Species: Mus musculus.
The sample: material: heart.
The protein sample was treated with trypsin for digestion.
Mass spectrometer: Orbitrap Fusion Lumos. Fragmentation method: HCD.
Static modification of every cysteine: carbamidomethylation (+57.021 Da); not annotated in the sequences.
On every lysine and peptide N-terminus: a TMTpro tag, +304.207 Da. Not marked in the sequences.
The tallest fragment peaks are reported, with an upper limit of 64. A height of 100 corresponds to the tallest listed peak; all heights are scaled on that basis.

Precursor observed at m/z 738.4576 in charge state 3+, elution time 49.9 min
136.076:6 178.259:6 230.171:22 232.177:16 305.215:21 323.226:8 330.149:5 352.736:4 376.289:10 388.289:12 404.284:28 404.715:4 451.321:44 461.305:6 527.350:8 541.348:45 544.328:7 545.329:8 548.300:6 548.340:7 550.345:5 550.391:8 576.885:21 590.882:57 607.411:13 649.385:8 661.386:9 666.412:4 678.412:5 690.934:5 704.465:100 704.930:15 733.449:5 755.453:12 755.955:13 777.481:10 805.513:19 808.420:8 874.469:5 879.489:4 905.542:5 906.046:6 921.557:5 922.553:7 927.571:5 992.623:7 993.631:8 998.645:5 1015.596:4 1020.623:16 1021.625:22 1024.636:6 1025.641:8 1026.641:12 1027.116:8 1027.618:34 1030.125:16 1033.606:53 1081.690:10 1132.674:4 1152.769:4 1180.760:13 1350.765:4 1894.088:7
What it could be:
1) VGSTKVPMTPGVK - 0.99
PTMs: only the fixed ones
Theoretical neutral mass: 2212.3435 Da
Precursor error: +3.4 ppm
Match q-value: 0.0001
From protein: Sarcoplasmic/endoplasmic reticulum calcium ATPase 2 (Atp2a2, O55143)
Residues the ladder does not order: P7-M8
Interpreted peaks:
y4	704.465
b6++	590.882
y7	1033.606
b5++	541.348
y1	451.321
b1	404.284
tag ion	305.215
y5	805.513
b8++	704.930
b9++ M+1	755.955
b6	1180.760
y3	607.411
b9++	755.453
b5	1081.690
a1	376.289
y2	550.391
b4	649.385
b3	548.340
y12++ M+1	906.046
b2	461.305
int(PMT)	330.149
int(GSTK)	678.412
y12++	905.542
a6	1152.769
y8	1132.674
y4++	352.736
y7-H2O	1015.596